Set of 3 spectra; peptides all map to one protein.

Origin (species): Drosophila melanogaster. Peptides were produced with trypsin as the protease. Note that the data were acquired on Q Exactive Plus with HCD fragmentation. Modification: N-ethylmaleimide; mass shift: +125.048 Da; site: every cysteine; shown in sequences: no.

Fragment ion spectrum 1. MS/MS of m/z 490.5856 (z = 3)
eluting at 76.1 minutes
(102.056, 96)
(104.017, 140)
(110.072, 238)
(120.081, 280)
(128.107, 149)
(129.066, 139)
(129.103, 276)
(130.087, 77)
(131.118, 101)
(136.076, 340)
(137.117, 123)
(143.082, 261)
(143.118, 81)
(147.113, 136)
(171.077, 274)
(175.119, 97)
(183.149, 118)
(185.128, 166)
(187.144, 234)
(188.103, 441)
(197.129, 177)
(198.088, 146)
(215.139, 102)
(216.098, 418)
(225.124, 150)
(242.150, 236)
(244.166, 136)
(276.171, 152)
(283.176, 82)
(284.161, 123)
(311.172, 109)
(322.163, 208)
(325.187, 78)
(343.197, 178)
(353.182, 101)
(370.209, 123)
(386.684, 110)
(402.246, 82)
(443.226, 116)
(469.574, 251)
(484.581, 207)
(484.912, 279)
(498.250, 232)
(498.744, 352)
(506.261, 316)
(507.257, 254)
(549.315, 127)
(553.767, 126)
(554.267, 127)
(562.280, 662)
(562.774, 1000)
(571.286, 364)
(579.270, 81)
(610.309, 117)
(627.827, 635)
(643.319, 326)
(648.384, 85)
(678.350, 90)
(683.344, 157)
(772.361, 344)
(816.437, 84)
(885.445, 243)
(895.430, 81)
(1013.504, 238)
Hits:
1. NTLQQIEHYASR[+10.0083], 99%
Annotated peaks: 102.056 (imm(E)), 110.072 (imm(H)), 136.076 (imm(Y)), 185.128 (y(1)), 187.144 (TL-CO internal), 188.103 (a(2)), 197.129 (TL-H2O internal), 198.088 (b(2)-H2O), 215.139 (TL internal), 216.098 (b(2)), 242.150 (LQ internal), 311.172 (b(3)-H2O), 322.163 (y(5)^2), 325.187 (y(3)-H2O), 343.197 (y(3)), 370.209 (LQQ internal), 386.684 (y(6)^2), 443.226 (y(7)^2), 484.581 (prec-H2O^3), 484.912 (prec-NH3^3), 498.250 (y(8)-H2O^2), 498.744 (y(8)-NH3^2), 506.261 (y(4)), 507.257 (y(8)^2), 562.280 (y(9)-H2O^2), 562.774 (y(9)-NH3^2), 571.286 (y(9)^2), 627.827 (y(10)^2), 643.319 (y(5)), 678.350 (y(11)^2), 772.361 (y(6)), 885.445 (y(7)), 1013.504 (y(8))

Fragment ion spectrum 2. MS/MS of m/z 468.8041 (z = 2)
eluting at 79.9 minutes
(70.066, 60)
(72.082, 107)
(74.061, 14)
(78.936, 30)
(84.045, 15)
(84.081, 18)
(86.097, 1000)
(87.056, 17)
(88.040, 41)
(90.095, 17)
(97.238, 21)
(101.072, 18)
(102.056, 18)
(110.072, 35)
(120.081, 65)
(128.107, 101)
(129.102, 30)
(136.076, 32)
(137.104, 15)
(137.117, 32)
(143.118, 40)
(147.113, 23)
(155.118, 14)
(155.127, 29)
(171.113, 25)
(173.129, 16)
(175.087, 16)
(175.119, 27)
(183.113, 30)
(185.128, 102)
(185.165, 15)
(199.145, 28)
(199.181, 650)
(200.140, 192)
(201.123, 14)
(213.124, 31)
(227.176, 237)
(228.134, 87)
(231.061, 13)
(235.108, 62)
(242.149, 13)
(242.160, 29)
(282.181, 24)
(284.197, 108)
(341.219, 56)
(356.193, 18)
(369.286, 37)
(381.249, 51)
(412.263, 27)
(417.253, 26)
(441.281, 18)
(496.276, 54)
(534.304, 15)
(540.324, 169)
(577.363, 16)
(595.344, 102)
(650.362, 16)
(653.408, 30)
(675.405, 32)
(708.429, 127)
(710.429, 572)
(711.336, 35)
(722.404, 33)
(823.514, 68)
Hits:
1. LLGIAGGLSK[+8.0142], 99%
Annotated peaks: 86.097 (imm(L/I)), 137.117 (y(1)-H2O), 143.118 (LG-CO internal), 155.127 (y(1)), 171.113 (LG internal), 173.129 (LS-CO internal), 183.113 (LS-H2O internal), 185.128 (IA internal), 199.181 (a(2)), 201.123 (LS internal), 227.176 (b(2)), 228.134 (GGL internal), 242.149 (GIA internal), 242.160 (y(2)), 284.197 (b(3)), 412.263 (y(4)), 540.324 (y(6)), 653.408 (y(7)), 710.429 (y(8)), 823.514 (y(9))

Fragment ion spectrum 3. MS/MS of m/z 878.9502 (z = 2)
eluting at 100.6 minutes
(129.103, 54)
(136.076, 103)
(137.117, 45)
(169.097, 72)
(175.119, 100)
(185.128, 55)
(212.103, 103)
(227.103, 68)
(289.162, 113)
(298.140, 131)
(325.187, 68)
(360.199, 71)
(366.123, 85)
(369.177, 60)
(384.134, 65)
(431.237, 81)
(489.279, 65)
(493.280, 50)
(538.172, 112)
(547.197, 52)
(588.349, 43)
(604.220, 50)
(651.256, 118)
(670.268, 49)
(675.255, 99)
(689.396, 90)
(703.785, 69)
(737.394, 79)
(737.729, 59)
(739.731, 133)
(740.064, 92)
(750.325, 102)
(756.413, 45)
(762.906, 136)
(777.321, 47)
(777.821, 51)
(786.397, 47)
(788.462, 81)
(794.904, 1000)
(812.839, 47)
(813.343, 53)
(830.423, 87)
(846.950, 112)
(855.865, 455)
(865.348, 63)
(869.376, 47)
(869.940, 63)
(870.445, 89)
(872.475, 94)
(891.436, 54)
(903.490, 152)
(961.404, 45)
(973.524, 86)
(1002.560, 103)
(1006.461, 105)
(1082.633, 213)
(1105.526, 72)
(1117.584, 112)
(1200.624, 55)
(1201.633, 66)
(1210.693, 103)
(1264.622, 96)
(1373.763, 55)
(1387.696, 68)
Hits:
1. PAPNLM[+15.9949]DVDVTVQSVR, 99%
Annotated peaks: 169.097 (b(2)), 175.119 (y(1)), 325.187 (PNL internal), 489.279 (y(4)), 493.280 (b(5)), 588.349 (y(5)), 689.396 (y(6)), 762.906 (y(14)-CH4SO^2), 786.397 (y(14)-NH3^2), 788.462 (y(7)), 794.904 (y(14)^2), 830.423 (y(15)^2), 846.950 (prec-CH4SO^2), 869.940 (prec-H2O^2), 870.445 (prec-H2O^2 iso1), 903.490 (y(8)), 1002.560 (y(9)), 1117.584 (y(10)), 1200.624 (y(11)-CH4SO), 1201.633 (y(11)-CH4SO iso1), 1264.622 (y(11))

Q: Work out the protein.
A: U4/U6 small nuclear ribonucleoprotein Prp31 (Prp31, Q9VUM1).

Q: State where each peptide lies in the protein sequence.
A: PAPNLMDVDVTVQSVR (42-57), NTLQQIEHYASR (70-81), LLGIAGGLSK (239-248).

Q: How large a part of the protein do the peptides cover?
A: Coverage = 38/501 residues = 8%.